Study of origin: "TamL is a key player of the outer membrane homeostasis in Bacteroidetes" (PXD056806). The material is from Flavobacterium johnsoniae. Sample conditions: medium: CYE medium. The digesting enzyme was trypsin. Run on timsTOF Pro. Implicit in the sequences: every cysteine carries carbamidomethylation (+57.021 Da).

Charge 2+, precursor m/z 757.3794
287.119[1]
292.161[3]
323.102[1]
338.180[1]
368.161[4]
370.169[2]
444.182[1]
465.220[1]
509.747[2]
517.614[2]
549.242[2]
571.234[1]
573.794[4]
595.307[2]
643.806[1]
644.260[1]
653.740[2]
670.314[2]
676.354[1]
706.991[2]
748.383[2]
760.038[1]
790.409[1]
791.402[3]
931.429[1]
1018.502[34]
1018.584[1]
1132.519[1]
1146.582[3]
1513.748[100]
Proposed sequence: GFYKPMGVSGDSLR
Estimated confidence: 90%
Elemental formula: C67H104N18O20S
Calculated mass: 1512.7395 Da
Error: +3.1 ppm
Matched intensity: 8%
Bonds covered: 3 of 13
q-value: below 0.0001
Observed mass: 1512.744 Da
Identified fragments: y10^2 509.75 | y11 1146.58 | y11^2 573.79 | b3 368.16 | b13^2 670.31